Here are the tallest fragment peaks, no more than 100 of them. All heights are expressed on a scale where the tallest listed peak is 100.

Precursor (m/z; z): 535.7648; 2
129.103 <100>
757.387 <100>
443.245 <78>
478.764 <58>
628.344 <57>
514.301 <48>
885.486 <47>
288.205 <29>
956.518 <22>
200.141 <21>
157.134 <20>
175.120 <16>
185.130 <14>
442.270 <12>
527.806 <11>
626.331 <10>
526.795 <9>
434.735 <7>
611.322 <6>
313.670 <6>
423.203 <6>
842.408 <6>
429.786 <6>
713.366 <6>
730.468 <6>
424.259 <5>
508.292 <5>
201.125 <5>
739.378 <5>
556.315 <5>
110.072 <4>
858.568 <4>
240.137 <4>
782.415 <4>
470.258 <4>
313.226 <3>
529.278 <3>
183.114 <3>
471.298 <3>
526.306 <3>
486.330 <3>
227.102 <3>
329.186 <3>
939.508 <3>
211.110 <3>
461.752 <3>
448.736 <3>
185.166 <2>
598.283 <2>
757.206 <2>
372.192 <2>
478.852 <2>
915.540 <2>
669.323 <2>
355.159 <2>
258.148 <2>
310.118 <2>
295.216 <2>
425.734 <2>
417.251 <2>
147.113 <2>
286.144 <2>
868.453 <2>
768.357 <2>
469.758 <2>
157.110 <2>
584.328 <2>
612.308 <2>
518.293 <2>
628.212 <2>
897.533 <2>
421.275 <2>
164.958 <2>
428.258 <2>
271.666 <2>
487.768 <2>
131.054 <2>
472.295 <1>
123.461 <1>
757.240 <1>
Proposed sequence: EVESPPAGER
Conf.: 90%
Modifications: none
Calculated mass: 1069.5040 Da
Precursor neutral mass: 1069.515 Da
Labelled peaks:
ion	m/z
y1 +R	175.120
y5	529.278
y6 +P	626.331
y6^2	313.670
y7 +S	713.366
y8 +E	842.408
y1-H2O	157.110
b2-H2O	211.110
a2	201.125
Looks chimeric with: IAKENPELR, charge 2, m/z 535.31; its peaks: b2 185.130, y2 288.205, b3 313.226, y3 417.251, b4 442.270, y4 514.301, b5 556.315, y5 628.344, y6 757.387, b7 782.415, y7 885.486

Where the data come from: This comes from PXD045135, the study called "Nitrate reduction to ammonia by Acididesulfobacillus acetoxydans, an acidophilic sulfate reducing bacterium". The sample comes from Acididesulfobacillus acetoxydans. Experimental condition: strain: DSM 29876; material: cells; medium: anoxic basal medium with glycerol and yeast extract; time: mid-exponential phase; treatment: sulfate as electron acceptor (20 mM sulfate). Peptides were generated by digestion with trypsin. Fragmentation: HCD; instrument: Orbitrap Exploris 480.